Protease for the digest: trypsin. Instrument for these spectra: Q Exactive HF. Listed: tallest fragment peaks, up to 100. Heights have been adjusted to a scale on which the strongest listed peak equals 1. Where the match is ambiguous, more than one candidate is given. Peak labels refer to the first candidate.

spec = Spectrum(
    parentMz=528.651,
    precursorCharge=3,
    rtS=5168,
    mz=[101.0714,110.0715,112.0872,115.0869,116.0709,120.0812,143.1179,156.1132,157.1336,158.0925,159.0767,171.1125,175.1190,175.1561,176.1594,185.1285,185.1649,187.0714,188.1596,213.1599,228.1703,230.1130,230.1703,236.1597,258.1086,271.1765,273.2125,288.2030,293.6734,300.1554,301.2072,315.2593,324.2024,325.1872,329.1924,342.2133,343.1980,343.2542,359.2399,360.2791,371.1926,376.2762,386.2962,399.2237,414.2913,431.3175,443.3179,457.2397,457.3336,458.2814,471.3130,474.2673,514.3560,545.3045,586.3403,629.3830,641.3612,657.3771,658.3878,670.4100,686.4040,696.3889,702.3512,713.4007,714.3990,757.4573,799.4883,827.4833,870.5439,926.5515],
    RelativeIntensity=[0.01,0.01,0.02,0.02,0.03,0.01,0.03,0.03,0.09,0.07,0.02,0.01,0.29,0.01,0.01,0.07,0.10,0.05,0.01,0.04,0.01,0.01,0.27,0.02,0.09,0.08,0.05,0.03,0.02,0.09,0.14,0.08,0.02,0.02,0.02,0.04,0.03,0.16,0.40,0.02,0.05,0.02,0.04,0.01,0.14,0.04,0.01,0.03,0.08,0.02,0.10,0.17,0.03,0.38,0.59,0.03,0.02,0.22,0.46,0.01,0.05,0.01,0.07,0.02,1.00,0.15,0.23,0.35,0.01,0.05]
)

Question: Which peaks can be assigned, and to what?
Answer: 175.1190 y1 | 288.2030 y2 | 359.2399 y3 | 474.2673 y4 | 545.3045 y5 | 658.3878 y6 | 757.4573 y7 | 870.5439 y8 | 343.2542 b1 | 471.3130 b2 | 586.3403 b3 | 657.3771 b4 | 714.3990 b5 | 827.4833 b6 | 926.5515 b7 | 158.0925 y1-NH3 | 271.1765 y2-NH3 | 342.2133 y3-NH3 | 457.2397 y4-NH3 | 641.3612 y6-NH3 | 696.3889 b5-H2O | 315.2593 a1 | 443.3179 a2 | 629.3830 a4 | 686.4040 a5 | 799.4883 a6 | 143.1179 GL-CO internal | 157.1336 LA-CO internal | 159.0767 DA-CO internal | 171.1125 GL internal | 185.1285 LA internal | 185.1649 LV-CO internal | 187.0714 DA internal | 213.1599 LV internal | 258.1086 ADA internal | 300.1554 LAD internal | 371.1926 LADA internal | 399.2237 VLAD internal | 101.0714 immonium Q | 112.0872 immonium R-NH3 | 230.1703 intact tag

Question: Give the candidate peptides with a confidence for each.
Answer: (+229.16)-IQDAGLVLADALR [secure]

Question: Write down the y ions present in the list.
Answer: y1, y2, y3, y4, y5, y6, y7 and y8.